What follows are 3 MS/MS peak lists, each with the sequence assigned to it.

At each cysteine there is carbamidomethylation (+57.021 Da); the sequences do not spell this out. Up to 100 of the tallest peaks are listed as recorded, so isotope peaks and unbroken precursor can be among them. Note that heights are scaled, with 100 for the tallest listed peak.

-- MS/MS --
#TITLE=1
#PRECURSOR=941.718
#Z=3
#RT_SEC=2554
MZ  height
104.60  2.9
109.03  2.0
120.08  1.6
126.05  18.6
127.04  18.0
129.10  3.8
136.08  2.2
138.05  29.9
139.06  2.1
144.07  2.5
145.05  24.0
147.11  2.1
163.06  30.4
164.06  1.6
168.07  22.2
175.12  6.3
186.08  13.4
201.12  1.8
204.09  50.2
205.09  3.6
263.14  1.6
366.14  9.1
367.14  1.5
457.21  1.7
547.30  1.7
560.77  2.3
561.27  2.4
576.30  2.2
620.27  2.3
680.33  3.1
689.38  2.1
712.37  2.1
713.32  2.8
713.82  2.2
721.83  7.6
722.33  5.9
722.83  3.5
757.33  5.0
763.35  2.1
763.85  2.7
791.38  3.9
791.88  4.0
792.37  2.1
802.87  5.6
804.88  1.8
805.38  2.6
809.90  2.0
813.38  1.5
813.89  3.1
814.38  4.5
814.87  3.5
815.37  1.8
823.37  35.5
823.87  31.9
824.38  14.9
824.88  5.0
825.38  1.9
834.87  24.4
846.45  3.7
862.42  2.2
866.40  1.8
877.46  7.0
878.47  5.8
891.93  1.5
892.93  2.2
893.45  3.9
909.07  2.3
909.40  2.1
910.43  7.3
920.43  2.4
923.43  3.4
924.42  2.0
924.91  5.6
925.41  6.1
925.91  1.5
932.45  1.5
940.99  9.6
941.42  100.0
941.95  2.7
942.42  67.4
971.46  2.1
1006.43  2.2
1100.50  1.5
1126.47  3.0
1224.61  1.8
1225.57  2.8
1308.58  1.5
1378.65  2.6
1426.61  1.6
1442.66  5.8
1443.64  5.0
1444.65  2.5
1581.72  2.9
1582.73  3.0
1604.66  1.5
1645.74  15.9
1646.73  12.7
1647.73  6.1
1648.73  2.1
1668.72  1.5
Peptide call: DLN(HexNAc2Hex6)ETIHYM(ox)YK picked at isotope +2
Est. probability: 90%
Modified residues: an N-glycan of composition HexNAc2Hex6 on N3 and oxidation on M9 | Formula: C116H181N17O61S | Intensity explained: 41% | Taxon: Homo sapiens
Peak labels:
147.11,y1+
457.21,y3+
620.27,y4+
757.33,y5+
971.46,y7+
1100.50,y8+
129.10,y1-H2O+
805.38,b7-H2O+
201.12,a2+
138.05,ox HexNAc fragment
144.07,ox HexNAc fragment
168.07,ox HexNAc-2H2O
186.08,ox HexNAc-H2O
204.09,ox HexNAc
366.14,ox HexHexNAc
721.83,Y0++
823.37,Y1++
924.91,Y2++
1442.66,Y0+
1645.74,Y1+
136.08,imm. Y
139.06,ox HexNAc fragment iso1
205.09,ox HexNAc iso1
367.14,ox HexHexNAc iso1
722.33,Y0++ iso1
722.83,Y0++ iso2
823.87,Y1++ iso1
824.38,Y1++ iso2
824.88,Y1++ iso3
925.41,Y2++ iso1
925.91,Y2++ iso2
1646.73,Y1+ iso1
1647.73,Y1+ iso2
1648.73,Y1+ iso3

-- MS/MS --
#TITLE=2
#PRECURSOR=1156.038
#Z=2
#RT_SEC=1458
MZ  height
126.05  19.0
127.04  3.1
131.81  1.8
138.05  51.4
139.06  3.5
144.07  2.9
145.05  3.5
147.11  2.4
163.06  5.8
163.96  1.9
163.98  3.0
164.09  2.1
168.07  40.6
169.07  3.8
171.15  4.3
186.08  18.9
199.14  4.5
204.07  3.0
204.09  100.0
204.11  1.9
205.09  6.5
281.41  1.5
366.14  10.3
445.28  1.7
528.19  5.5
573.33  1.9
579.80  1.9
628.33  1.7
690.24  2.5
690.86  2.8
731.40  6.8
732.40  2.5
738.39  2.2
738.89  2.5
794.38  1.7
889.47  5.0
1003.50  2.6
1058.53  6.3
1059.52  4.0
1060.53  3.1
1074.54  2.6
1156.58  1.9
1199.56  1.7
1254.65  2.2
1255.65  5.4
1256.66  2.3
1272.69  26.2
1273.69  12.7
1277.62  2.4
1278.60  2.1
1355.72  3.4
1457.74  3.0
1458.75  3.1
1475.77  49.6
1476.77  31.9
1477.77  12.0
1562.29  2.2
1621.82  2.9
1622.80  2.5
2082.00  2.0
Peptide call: VVAN(HexNAc2Hex3Fuc1)GTGTQGQLK
Est. probability: 90%
Modified residues: an N-glycan of composition HexNAc2Hex3Fuc1 on N4 | Formula: C93H159N19O48 | Intensity explained: 80% | Taxon: Homo sapiens
Peak labels:
147.11,y1+
445.28,y4+
573.33,y5+
731.40,y7+
889.47,y9+
1003.50,y10+
1074.54,y11+
199.14,b2+
171.15,a2+
138.05,ox HexNAc fragment
144.07,ox HexNAc fragment
168.07,ox HexNAc-2H2O
186.08,ox HexNAc-H2O
204.09,ox HexNAc
366.14,ox HexHexNAc
528.19,ox Hex2HexNAc
738.39,Y1++
1272.69,Y0+
1475.77,Y1+
1621.82,Y1+Fuc+
139.06,ox HexNAc fragment iso1
169.07,ox HexNAc-2H2O iso1
205.09,ox HexNAc iso1
732.40,y7+ iso1
738.89,Y1++ iso1
1273.69,Y0+ iso1
1476.77,Y1+ iso1
1477.77,Y1+ iso2

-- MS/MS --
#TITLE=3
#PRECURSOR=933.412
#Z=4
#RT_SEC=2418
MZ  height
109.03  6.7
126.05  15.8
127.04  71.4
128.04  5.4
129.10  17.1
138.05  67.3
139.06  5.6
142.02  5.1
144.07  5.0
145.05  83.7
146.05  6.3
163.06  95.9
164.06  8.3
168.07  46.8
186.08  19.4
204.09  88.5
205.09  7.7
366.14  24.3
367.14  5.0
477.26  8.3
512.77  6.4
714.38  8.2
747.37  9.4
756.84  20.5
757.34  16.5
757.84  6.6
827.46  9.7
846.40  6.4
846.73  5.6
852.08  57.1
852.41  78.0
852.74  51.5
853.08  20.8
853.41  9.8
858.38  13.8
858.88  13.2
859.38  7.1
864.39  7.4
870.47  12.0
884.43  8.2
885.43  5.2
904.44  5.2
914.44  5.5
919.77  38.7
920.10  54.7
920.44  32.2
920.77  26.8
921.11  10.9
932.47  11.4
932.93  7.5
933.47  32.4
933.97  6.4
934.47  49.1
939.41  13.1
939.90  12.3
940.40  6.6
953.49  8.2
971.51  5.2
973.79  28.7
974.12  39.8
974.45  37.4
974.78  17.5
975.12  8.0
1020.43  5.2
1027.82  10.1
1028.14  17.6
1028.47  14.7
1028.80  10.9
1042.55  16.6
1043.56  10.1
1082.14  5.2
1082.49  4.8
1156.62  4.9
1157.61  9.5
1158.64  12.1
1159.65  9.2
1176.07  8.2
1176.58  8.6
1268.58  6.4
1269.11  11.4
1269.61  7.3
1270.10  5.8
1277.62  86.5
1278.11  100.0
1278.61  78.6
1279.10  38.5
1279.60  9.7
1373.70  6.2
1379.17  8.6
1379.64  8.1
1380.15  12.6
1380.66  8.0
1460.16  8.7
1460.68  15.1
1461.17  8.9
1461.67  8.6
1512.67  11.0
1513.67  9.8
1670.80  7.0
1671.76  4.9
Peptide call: KIQQESLGSAPLMGDDHPN(HexNAc2Hex6)ASR picked at isotope +1
Est. probability: 90%
Modified residues: an N-glycan of composition HexNAc2Hex6 on N19 | Formula: C149H245N33O75S | Intensity explained: 58% | Taxon: Homo sapiens
Peak labels:
714.38,b6+
827.46,b7+
971.51,b9+
1042.55,b10+
1670.80,b16+
904.44,b17++
953.49,b9-H2O+
477.26,b9-H2O++
512.77,b10-H2O++
138.05,ox HexNAc fragment
144.07,ox HexNAc fragment
168.07,ox HexNAc-2H2O
186.08,ox HexNAc-H2O
204.09,ox HexNAc
366.14,ox HexHexNAc
852.08,Y1+++
919.77,Y2+++
973.79,Y3+++
1027.82,Y4+++
1176.07,Y0++
1277.62,Y1++
1379.17,Y2++
1460.16,Y3++
139.06,ox HexNAc fragment iso1
205.09,ox HexNAc iso1
367.14,ox HexHexNAc iso1
852.41,Y1+++ iso1
852.74,Y1+++ iso2
853.08,Y1+++ iso3
920.10,Y2+++ iso1
920.44,Y2+++ iso2
920.77,Y2+++ iso3
974.12,Y3+++ iso1
974.45,Y3+++ iso2
974.78,Y3+++ iso3
1043.56,b10+ iso1
1278.11,Y1++ iso1
1278.61,Y1++ iso2
1279.10,Y1++ iso3

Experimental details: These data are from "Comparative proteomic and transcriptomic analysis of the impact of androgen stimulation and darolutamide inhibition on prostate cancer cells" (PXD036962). Sample origin: Homo sapiens. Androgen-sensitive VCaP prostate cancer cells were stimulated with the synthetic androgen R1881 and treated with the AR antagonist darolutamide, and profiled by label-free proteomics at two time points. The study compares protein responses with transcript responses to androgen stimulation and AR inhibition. Experimental condition: strain: VCaP; material: prostate cancer cell line. Digestion protease: trypsin. Measured on Q Exactive Plus (HCD).